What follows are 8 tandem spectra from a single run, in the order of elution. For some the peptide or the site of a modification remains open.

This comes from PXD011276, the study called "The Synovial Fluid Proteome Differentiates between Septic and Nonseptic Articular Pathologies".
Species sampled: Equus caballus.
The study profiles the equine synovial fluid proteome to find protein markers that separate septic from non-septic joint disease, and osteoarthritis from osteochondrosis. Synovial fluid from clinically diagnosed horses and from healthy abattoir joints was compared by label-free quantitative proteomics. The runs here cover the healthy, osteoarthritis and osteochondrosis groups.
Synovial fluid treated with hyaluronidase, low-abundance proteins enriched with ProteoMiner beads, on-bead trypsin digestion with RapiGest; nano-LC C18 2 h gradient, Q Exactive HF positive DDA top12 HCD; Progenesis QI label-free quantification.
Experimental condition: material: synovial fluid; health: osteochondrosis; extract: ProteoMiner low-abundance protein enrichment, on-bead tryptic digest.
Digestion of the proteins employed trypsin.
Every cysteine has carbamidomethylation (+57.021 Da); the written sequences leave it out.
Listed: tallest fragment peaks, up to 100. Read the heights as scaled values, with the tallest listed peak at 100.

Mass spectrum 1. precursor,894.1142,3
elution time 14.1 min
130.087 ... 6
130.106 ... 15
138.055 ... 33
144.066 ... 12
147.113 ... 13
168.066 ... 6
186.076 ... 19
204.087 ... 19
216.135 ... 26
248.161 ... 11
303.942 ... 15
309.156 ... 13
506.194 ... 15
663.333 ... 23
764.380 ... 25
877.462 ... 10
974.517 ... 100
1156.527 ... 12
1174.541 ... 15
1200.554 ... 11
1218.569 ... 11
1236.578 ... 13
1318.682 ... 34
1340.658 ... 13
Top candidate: none found

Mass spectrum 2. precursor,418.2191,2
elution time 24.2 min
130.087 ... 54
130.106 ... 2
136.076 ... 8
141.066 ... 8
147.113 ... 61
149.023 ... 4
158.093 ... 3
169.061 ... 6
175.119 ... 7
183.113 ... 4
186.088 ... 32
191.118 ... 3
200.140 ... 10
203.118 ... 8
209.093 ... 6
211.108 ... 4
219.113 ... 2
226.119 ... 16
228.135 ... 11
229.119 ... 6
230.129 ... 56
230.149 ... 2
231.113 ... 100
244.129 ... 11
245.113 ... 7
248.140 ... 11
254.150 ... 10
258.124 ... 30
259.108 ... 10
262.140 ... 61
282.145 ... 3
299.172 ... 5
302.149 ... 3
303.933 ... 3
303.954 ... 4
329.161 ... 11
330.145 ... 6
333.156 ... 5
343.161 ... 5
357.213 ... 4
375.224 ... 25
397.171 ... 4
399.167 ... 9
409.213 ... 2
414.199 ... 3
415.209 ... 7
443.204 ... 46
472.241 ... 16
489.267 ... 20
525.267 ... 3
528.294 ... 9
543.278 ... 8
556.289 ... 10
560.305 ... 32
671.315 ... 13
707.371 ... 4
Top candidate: QFANLDK
Confidence in the match: 0.99
Close rivals: none in contention
Calculated mass: 834.4236 Da
Annotated peaks:
ion	m/z
y1	147.113
y2	262.140
y3	375.224
y4	489.267
y5	560.305
y6	707.371
y1-NH3	130.087
y2-H2O	244.129
y2-NH3	245.113
y3-H2O	357.213
y4-NH3	472.241
y5-NH3	543.278
b2-H2O	258.124
b2-NH3	259.108
b3-H2O	329.161
b3-NH3	330.145
b4-H2O	443.204
b5-H2O	556.289
b6-H2O	671.315
a2	248.140
prec-H2O++	409.213
int. AN-CO	158.093
int. AN	186.088
int. FA-CO	191.118
int. NL-CO	200.140
int. FA	219.113
int. NL	228.135
int. LD	229.119
int. ANL	299.172
int. FAN	333.156
int. NLD	343.161
int. ANLD	414.199

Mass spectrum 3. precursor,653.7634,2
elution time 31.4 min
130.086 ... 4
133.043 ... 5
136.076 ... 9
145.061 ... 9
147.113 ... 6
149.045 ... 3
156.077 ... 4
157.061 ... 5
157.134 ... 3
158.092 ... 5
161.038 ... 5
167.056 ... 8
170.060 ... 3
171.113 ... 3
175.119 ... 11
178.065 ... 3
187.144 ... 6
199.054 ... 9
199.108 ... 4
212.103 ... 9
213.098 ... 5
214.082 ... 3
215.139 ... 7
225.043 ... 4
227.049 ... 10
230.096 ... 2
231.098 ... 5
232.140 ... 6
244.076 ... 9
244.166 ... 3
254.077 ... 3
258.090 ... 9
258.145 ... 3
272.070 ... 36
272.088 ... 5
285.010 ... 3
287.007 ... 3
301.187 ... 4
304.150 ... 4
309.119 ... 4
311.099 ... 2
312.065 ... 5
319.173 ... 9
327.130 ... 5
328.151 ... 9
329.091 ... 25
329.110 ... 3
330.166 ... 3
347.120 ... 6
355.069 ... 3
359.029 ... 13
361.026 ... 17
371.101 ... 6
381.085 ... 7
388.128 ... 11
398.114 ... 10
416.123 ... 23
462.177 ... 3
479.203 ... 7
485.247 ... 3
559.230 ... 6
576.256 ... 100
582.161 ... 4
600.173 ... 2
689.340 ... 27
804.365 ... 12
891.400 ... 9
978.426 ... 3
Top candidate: none found

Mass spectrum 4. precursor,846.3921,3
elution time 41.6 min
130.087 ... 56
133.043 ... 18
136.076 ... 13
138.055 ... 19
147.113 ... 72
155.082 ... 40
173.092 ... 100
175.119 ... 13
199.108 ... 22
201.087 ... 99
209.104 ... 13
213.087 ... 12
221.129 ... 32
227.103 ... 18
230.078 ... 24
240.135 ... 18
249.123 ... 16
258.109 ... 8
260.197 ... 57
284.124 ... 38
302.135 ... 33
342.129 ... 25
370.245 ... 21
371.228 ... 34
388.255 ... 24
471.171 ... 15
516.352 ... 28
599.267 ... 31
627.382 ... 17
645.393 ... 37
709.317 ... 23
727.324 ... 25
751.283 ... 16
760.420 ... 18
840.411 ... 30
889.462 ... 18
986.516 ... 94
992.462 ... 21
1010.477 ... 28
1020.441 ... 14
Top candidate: unidentified

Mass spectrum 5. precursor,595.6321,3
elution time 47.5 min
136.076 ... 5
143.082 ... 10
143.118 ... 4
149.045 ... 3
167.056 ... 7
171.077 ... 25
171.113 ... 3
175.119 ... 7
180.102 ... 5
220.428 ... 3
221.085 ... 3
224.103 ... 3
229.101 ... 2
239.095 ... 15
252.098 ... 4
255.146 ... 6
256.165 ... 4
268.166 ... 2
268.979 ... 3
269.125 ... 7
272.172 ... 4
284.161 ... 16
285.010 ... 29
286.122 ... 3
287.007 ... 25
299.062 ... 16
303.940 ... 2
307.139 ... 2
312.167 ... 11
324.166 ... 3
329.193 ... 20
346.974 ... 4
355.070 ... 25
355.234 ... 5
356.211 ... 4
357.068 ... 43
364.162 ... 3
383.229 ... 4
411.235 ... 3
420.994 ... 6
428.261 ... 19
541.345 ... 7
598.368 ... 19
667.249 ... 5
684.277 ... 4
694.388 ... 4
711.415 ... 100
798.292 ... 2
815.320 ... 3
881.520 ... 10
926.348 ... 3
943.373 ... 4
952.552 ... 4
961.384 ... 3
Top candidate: NGPMGTSGMAGLP[+15.9949]GLVGPR
Confidence in the match: 0.99
Close rivals: none in contention
Calculated mass: 1783.8709 Da
Annotated peaks:
ion	m/z
y1	175.119
y2	272.172
y3	329.193
y4	428.261
y5	541.345
y6	598.368
y7	711.415
y7++	356.211
y9	881.520
y10	952.552
b3	269.125
b11	961.384
y2-NH3	255.146
y3-NH3	312.167
y4-NH3	411.235
y7-NH3	694.388
b3-NH3	252.098
b8-H2O	684.277
b9-H2O	815.320
b11-H2O	943.373
int. P[+15.9949]G-CO	143.082
int. GL-CO	143.118
int. P[+15.9949]G	171.077
int. GL	171.113
int. PM	229.101
int. GLP[+15.9949]	284.161
int. GPM	286.122
int. P[+15.9949]GLV	383.229

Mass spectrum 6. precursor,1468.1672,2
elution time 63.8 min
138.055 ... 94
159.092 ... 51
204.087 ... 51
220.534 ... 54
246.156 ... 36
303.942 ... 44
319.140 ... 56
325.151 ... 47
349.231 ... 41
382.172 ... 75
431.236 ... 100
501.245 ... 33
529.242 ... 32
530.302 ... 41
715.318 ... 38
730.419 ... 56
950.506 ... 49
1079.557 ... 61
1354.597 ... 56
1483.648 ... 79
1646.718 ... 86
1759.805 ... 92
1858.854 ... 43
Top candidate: EVNGFWTNEVLYECDEGYSLVGQAR
Confidence in the match: 0.90
Close rivals: none in contention
Calculated mass: 2934.3130 Da; Protein: Complement component 4 binding protein alpha (C4BPA, A0A3Q2HVB6); Residues: 558-582; Taxon: Equus caballus
Annotated peaks:
ion	m/z
y2	246.156
y4	431.236
y5	530.302
y7	730.419
y9	950.506
y10	1079.557
y12	1354.597
y13	1483.648
y14	1646.718
y15	1759.805
y16	1858.854
b3-H2O	325.151
b4-H2O	382.172
b5-H2O	529.242
b6-H2O	715.318
int. NGF	319.140
imm. W	159.092

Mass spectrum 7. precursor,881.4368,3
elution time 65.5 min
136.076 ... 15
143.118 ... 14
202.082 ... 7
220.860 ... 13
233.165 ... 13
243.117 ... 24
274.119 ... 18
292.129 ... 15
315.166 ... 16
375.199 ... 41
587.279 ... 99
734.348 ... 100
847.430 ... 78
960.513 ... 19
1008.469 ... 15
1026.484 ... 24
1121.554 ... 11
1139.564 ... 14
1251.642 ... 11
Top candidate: no reliable match

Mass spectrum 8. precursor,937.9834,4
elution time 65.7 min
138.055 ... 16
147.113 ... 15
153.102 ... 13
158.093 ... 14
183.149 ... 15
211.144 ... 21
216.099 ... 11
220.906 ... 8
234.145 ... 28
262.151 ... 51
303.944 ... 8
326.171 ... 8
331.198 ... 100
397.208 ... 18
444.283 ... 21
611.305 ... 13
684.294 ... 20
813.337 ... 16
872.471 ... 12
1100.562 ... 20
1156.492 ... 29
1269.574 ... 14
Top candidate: RKEPIILDAMETNIIPLGEVDGEDPMGELEIPSK
Confidence in the match: 0.60
Close rivals: none in contention
Annotated peaks:
ion	m/z
y1	147.113
y2	234.145
y3	331.198
y4	444.283
y8	872.471
y10	1100.562
int. PI-CO	183.149
int. PI	211.144
int. TN	216.099
int. PLGE	397.208
int. PLGEVD	611.305
Likely co-fragmented peptide: NAPLDSNMVIFDEVITNQEGSYDSR/3 at m/z 938.77, with y2 262.151, y6 684.294, y7 813.337, y10 1156.492, y11 1269.574